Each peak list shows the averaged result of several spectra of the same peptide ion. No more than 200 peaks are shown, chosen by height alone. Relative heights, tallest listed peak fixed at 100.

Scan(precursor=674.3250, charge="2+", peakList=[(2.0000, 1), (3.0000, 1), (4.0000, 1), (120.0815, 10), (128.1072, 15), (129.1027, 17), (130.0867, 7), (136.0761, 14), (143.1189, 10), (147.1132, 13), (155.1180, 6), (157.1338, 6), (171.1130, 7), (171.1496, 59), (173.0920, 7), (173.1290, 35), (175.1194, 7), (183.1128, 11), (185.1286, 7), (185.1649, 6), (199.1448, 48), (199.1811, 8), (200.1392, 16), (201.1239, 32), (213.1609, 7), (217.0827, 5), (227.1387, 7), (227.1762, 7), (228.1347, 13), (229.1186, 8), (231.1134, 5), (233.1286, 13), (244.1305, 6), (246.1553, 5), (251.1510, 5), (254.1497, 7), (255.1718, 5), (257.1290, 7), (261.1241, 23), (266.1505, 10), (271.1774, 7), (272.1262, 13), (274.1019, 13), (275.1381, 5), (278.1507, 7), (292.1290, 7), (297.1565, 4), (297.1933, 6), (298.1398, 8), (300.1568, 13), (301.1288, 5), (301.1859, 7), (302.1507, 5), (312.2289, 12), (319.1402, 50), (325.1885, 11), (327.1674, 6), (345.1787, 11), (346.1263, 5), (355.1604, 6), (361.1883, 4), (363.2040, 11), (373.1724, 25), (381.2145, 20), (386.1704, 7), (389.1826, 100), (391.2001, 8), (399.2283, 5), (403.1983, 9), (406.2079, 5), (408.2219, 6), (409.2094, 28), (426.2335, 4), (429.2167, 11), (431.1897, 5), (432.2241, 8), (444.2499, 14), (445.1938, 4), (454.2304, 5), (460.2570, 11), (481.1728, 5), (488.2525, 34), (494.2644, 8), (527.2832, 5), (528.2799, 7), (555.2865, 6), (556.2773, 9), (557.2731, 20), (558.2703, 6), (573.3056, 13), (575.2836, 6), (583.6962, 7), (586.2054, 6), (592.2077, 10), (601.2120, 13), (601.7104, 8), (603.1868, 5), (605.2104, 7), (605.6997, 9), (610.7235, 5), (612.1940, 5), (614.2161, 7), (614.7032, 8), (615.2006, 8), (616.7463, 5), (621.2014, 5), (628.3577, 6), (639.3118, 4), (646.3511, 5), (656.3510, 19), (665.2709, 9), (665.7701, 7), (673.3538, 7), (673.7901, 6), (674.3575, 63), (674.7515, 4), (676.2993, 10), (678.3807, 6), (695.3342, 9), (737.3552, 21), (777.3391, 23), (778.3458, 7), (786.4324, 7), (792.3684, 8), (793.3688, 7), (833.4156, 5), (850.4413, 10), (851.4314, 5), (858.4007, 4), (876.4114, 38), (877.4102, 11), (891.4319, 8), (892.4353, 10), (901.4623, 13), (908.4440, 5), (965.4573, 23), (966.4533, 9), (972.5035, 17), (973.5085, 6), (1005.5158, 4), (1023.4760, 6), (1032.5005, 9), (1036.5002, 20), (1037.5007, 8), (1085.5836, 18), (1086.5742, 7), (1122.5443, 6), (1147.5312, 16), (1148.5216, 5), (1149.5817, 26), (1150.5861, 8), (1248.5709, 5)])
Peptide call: VTDGVVTDEIHY (confidence 0.99)
PTMs: none | Bonds covered: 9 of 11 | Taxon: Escherichia coli | Residues whose order the peaks leave open: D8-E9, H11-Y12
Fragment matches:
319.1402	y2
876.4114	y7
173.1290	a2
201.1239	b2
373.1724	b4
777.3391	y6
1147.5312	y10
136.0761	immonium Y
272.1262	internal DGV
274.1019	internal TDG
183.1128	b2-H2O
877.4102	y7+i
345.1787	a4
676.2993	y5
1032.5005	y9
298.1398	b3-H2O
432.2241	y3
778.3458	y6+i
355.1604	b4-H2O
301.1288	y2-H2O
346.1263	internal TDE
1248.5709	y11
1148.5216	y10+i
454.2304	b5-H2O
445.1938	internal VTDE
858.4007	y7-H2O

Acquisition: Sample from Escherichia coli. Peptide fragmentation: HCD.